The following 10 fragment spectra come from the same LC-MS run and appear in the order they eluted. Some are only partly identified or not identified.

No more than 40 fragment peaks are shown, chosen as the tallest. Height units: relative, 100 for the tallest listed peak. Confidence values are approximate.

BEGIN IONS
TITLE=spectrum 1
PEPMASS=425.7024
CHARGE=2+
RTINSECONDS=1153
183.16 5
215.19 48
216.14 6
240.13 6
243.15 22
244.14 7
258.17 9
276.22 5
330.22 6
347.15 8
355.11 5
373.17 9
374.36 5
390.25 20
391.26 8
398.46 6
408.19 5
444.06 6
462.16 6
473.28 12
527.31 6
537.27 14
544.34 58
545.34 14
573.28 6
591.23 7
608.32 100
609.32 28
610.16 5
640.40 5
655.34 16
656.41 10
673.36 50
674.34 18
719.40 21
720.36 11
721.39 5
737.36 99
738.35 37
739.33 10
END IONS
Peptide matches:
1. IEAM[+15.9949]NEK [95%]
Backbone bonds with an ion: 5 of 6; Residues whose order the peaks leave open: E6-K7
Matched peaks:
| m/z | ion |
|---|---|
| 608.32 | y5 |
| 737.36 | y6 |
| 215.19 | a2 |
| 738.35 | y6 M+1 |
| 609.32 | y5 M+1 |
| 243.15 | b2 |
| 719.40 | y6-H2O |
| 390.25 | y3 |
| 537.27 | y4 |
| 373.17 | y3-NH3 |
| 258.17 | y2-H2O |
| 591.23 | y5-NH3 |
| 276.22 | y2 |

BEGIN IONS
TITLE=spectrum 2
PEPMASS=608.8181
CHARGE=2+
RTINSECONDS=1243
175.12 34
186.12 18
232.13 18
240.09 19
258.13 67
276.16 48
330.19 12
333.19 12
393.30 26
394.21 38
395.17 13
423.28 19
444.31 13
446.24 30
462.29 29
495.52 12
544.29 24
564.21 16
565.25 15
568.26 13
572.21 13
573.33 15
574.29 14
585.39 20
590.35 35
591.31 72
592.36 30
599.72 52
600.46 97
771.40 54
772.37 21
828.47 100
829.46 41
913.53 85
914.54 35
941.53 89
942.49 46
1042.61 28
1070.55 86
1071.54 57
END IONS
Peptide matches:
1. EKMGVKHMTR [80%]
Matched peaks:
| m/z | ion |
|---|---|
| 828.47 | y7 |
| 941.53 | b8 |
| 258.13 | b2 |
| 771.40 | y6 |
| 599.72 | precursor-H2O++ |
| 276.16 | y2 |
| 942.49 | b8 M+1 |
| 829.46 | y7 M+1 |
| 175.12 | y1 |
| 446.24 | b4 |
| 1042.61 | b9 |
| 544.29 | y4 |
| 772.37 | y6 M+1 |
| 240.09 | b2-H2O |

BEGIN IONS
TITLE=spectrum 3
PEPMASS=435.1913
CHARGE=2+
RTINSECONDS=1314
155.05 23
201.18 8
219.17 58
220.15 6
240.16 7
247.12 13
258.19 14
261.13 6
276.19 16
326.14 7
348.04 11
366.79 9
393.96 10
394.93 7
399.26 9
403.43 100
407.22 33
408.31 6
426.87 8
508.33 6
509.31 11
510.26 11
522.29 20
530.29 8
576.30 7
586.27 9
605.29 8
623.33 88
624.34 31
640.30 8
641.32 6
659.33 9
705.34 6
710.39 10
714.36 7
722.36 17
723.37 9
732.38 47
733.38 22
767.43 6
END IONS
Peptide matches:
1. M[+15.9949]VTDMEK [98%]
Backbone bonds with an ion: 5 of 6; Residues whose order the peaks leave open: E6-K7
Matched peaks:
| m/z | ion |
|---|---|
| 623.33 | y5 |
| 219.17 | a2 |
| 407.22 | y3 |
| 624.34 | y5 M+1 |
| 522.29 | y4 |
| 722.36 | y6 |
| 276.19 | y2 |
| 258.19 | y2-H2O |
| 247.12 | b2 |
| 348.04 | b3 |
| 605.29 | y5-H2O |
| 576.30 | b5-H2O |
| 408.31 | y3 M+1 |

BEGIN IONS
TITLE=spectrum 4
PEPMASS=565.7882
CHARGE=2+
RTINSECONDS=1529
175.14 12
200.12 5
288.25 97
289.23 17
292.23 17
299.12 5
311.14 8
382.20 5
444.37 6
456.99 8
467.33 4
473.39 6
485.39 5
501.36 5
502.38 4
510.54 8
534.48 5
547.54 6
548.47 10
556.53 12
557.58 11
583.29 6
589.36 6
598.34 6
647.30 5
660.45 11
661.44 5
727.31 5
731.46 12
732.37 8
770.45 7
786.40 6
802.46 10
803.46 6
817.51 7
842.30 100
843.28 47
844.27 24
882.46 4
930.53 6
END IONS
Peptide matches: none found

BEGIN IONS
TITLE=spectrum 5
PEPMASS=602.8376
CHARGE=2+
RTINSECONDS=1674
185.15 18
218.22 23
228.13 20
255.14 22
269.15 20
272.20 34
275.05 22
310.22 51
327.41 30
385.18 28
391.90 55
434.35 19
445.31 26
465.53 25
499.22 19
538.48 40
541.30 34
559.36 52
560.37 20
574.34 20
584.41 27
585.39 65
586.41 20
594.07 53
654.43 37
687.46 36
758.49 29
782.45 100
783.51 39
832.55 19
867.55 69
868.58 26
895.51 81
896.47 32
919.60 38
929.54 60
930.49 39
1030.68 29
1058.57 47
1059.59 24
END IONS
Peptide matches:
1. ERPSAIQLYK [95%]
Backbone bonds with an ion: 7 of 9; Residues whose order the peaks leave open: P3-A5
Matched peaks:
| m/z | ion |
|---|---|
| 782.45 | b7 |
| 895.51 | b8 |
| 391.90 | b7++ |
| 594.07 | precursor-H2O++ |
| 310.22 | y2 |
| 1058.57 | b9 |
| 538.48 | y9++ |
| 783.51 | b7 M+1 |
| 919.60 | y8 |
| 654.43 | b6 |
| 541.30 | b5 |
| 896.47 | b8 M+1 |
| 1059.59 | b9 M+1 |
| 269.15 | b2-NH3 |

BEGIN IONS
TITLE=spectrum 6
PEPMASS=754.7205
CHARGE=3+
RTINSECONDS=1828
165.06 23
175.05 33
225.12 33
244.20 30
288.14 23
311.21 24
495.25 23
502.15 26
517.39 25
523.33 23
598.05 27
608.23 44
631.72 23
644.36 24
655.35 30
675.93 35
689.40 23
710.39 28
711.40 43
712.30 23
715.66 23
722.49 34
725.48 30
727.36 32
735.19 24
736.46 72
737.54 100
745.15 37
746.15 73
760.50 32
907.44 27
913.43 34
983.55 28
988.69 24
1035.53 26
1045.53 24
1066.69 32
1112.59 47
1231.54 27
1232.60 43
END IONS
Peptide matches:
1. SHNALTTPGTAVEATTGEVHLR [90%]
Backbone bonds with an ion: 9 of 21; Residues whose order the peaks leave open: S1-H2, N3-L5, P8-V12, G17-H20
Matched peaks:
| m/z | ion |
|---|---|
| 1112.59 | y10 |
| 675.93 | b14++ |
| 225.12 | b2 |
| 175.05 | y1 |
| 725.48 | b7 |
| 983.55 | y9 |
| 710.39 | y6 |
| 1035.53 | b21-H2O++ |
| 517.39 | b11-H2O++ |
| 311.21 | a3 |
| 495.25 | a5 |
| 288.14 | y2 |
| 523.33 | b5 |

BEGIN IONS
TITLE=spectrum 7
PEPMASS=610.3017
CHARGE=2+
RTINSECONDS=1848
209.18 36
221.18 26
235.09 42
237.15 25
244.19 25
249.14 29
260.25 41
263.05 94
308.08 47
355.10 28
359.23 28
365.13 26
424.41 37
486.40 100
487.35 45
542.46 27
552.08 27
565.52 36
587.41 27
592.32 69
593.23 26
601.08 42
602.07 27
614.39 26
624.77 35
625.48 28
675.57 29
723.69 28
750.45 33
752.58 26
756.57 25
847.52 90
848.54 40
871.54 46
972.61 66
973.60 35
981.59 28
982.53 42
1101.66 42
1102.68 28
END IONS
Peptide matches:
1. ENEPYEVALR [80%]
Matched peaks:
| m/z | ion |
|---|---|
| 847.52 | y7 |
| 601.08 | precursor-H2O++ |
| 848.54 | y7 M+1 |
| 424.41 | y7++ |
| 750.45 | y6 |
| 359.23 | y3 |
| 355.10 | b3-H2O |
| 587.41 | y5 |
| 244.19 | b2 |

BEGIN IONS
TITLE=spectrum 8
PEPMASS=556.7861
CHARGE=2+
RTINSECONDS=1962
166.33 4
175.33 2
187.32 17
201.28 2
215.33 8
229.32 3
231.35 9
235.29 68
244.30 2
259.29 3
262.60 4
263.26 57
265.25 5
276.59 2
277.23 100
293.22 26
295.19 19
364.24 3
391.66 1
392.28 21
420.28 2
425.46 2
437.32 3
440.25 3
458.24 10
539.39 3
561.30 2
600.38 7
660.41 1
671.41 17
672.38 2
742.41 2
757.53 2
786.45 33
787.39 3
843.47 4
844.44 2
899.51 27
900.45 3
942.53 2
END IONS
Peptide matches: no peptide assigned

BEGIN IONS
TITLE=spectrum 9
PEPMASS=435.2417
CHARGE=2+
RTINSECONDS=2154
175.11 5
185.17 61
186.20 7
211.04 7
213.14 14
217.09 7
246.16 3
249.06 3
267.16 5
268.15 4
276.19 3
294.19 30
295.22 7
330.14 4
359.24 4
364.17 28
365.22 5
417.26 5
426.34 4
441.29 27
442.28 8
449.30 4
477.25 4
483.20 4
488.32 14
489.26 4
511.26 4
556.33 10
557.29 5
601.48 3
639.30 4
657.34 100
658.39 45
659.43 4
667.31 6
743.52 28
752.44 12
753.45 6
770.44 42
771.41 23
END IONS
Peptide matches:
1. VLTDFFK [95%]
Backbone bonds with an ion: 5 of 6; Residues whose order the peaks leave open: F6-K7
Matched peaks:
| m/z | ion |
|---|---|
| 657.34 | y5 |
| 185.17 | a2 |
| 658.39 | y5 M+1 |
| 770.44 | y6 |
| 294.19 | y2 |
| 441.29 | y3 |
| 771.41 | y6 M+1 |
| 213.14 | b2 |
| 752.44 | y6-H2O |
| 556.33 | y4 |
| 442.28 | y3 M+1 |
| 557.29 | y4 M+1 |
| 639.30 | y5-H2O |
| 426.34 | precursor-H2O++ |
| 276.19 | y2-H2O |

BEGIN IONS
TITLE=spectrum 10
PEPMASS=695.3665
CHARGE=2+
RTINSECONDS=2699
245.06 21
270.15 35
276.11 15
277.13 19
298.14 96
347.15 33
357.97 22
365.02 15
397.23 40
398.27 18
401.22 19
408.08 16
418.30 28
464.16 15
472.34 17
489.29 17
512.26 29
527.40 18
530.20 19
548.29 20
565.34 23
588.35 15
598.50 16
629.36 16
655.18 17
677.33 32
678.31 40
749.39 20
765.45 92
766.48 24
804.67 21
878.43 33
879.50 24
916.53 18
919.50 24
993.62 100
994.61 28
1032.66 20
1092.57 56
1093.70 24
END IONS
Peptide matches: none found

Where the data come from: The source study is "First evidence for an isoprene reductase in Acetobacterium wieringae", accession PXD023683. The sample: organism: enrichment culture (Acetobacterium wieringae and Comamonas sp.); material: cells; medium: H2/bicarbonate minimal medium; treatment: no isoprene; time: 10 days. The protein sample was treated with trypsin for digestion. The spectra come from Orbitrap Fusion Lumos, and fragmentation was by HCD. The fragment scans are low resolution (about ±0.5 m/z).